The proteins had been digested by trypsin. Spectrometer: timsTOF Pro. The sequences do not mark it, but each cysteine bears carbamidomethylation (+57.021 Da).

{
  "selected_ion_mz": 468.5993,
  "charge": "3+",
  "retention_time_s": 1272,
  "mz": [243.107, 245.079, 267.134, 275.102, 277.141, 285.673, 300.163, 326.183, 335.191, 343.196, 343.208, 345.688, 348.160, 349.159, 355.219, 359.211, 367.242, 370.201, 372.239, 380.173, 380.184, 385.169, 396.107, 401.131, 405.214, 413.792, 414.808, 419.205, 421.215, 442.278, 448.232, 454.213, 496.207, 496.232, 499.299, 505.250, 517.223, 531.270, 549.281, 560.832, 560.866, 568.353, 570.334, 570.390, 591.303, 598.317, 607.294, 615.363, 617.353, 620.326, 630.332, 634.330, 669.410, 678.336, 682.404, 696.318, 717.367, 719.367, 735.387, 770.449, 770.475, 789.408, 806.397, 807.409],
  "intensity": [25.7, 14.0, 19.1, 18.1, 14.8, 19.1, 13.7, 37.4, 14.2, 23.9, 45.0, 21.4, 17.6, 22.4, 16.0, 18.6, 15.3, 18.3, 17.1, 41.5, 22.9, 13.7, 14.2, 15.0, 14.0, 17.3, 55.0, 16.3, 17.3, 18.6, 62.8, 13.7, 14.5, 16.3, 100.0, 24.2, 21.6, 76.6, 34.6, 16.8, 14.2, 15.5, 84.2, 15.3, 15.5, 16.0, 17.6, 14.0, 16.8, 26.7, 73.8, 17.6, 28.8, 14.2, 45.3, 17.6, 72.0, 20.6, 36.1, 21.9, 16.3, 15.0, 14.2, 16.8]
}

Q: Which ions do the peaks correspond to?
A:
343.208 y3 +PAR
442.278 y4 +V
499.299 y5 +G
570.334 y6 +A
285.673 y6++
669.410 y7 +V
770.449 y8 +T
421.215 b4
634.330 b6 +NV
735.387 b7 +T
326.183 y3-NH3
717.367 b7-H2O
349.159 internal PHN
448.232 internal VPHN
549.281 internal PHNVT

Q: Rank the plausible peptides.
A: SVPHNVTVAGVPAR (prob. 0.99)

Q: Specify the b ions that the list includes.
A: b4, b6 and b7.

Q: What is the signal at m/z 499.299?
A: At m/z 499.299: y5, corresponding to the last 5 residues (GVPAR), charge 1+.